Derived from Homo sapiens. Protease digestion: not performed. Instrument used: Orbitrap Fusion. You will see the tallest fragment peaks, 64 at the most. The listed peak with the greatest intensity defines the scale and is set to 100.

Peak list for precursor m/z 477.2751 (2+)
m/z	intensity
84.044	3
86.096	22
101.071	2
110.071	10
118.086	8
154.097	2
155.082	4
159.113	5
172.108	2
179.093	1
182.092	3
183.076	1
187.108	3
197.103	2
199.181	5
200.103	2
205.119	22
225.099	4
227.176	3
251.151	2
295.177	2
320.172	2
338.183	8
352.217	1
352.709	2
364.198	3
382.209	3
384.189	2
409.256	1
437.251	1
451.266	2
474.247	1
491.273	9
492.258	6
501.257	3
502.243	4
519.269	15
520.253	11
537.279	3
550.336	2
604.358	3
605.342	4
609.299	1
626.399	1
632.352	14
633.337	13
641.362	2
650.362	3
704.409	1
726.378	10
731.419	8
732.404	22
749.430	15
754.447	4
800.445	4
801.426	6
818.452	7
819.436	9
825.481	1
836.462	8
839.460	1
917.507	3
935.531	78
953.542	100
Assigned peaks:
* 84.044 = imm(Q-NH3)
* 86.096 = imm(L/I)
* 101.071 = a1
* 110.071 = imm(H)
* 118.086 = y1
* 172.108 = a2
* 182.092 = b2-H2O
* 183.076 = b2-NH3
* 187.108 = y2-H2O
* 197.103 = internal SH-CO
* 200.103 = b2
* 205.119 = y2
* 225.099 = internal SH
* 251.151 = internal HL
* 295.177 = b3-H2O
* 320.172 = internal LSH-H2O
* 338.183 = internal LSH
* 382.209 = b4-H2O
* 437.251 = internal SHLV
* 451.266 = internal LSHL
* 519.269 = b5-H2O
* 520.253 = b5-NH3
* 537.279 = b5
* 632.352 = b6-H2O
* 633.337 = b6-NH3
* 641.362 = y6
* 650.362 = b6
* 731.419 = b7-H2O
* 732.404 = b7-NH3
* 749.430 = b7
* 754.447 = y7
* 818.452 = b8-H2O
* 819.436 = b8-NH3
* 825.481 = y8
* 836.462 = b8
* 953.542 = parent
Interpretation: QALSHLVSV - 0.99
Modified residues: none
Molecular formula: C42H72N12O13
Monoisotopic mass: 952.5342 Da
Intensity explained: 67%
Cleavages seen: 7 of 8
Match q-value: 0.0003
Neutral mass: 952.536 Da
Residues whose order the peaks leave open: S4-H5